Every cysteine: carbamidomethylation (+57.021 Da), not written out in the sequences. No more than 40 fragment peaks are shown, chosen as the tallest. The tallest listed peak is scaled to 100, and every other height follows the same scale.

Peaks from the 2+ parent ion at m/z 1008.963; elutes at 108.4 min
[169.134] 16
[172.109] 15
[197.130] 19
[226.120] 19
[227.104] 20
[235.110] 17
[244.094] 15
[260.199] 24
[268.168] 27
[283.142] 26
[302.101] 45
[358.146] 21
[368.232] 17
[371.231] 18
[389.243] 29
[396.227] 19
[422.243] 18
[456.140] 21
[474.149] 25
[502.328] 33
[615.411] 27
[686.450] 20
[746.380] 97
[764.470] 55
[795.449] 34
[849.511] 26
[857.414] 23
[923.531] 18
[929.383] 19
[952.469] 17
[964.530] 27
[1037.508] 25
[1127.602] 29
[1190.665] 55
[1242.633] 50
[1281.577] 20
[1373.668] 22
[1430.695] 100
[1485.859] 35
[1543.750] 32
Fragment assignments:
- internal YA, 235.110
- b3+, 244.094
- y2+, 260.199
- internal N[Deamidated]AN[Deamidated], 302.101
- y3-H2O+, 371.231
- y3+, 389.243
- b5-H2O+, 456.140
- b5+, 474.149
- y4+, 502.328
- y5+, 615.411
- y6+, 686.450
- y7+, 849.511
- y8+, 964.530
- y9+, 1127.602
- y10+, 1242.633
- y11+, 1373.668
- y12+, 1430.695
Peptide call: GN[Deamidated]AN[Deamidated]DIGMDYDYALLELK
Confidence: 98%
Explained intensity: 45% | Bond coverage: 13 of 17 | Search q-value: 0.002 | Source protein: Serine protease 23 (PRSS23, O95084) | Organism: Homo sapiens | Observed mass: 2015.911 Da | Stretches of unproven order: G1-A3, N4-D5, L17-K18

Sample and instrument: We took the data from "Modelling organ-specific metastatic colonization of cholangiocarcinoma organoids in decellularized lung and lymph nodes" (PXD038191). The biological material was derived from Homo sapiens. The sample: material: decellularized lung tissue. Protease for the digest: trypsin. Run on Orbitrap Fusion Lumos, fragmented with HCD.